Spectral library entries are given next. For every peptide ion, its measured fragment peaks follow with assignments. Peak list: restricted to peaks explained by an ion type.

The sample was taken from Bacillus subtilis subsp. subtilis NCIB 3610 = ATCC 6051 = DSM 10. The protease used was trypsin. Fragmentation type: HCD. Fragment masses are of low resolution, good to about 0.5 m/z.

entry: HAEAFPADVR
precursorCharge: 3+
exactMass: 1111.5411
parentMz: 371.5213
moz: [274.13,409.14,557.19,209.10,279.24,338.13,460.18,320.13,389.22,556.11,256.18,558.17,410.12,461.17]
abundance: [1.000,0.530,0.468,0.310,0.284,0.252,0.251,0.203,0.156,0.153,0.118,0.102,0.082,0.049]
label: ["y2","b4","y5","b2","y5 2+","b3","y4","b3-H2O","y3","b5","y2-H2O","y5 isotope","b4 isotope","y4 isotope"]
Reliability: 99%

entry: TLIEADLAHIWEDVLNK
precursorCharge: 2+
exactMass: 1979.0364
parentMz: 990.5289
moz: [215.19,261.21,374.22,883.95,243.15,903.35,1153.53,328.21,473.20,964.52,643.23,457.18,429.19,827.28,1077.45,625.32,588.24,1016.60,644.17,528.15,981.74,1017.61,357.13,474.12,717.31,828.22]
abundance: [1.000,0.776,0.455,0.447,0.365,0.343,0.319,0.300,0.279,0.269,0.257,0.220,0.217,0.213,0.208,0.187,0.172,0.168,0.143,0.134,0.125,0.117,0.114,0.110,0.099,0.097]
label: ["b2","y2","y3","y15 2+","y2-H2O","y7","y9","b3","y4","b9","b6","b4","a4","b8","b10","b6-H2O","y5","y8","b6 isotope","b5","precursor-H2O 2+","y8 isotope","y3-NH3","y4 isotope","y6","b8 isotope"]
Reliability: 99%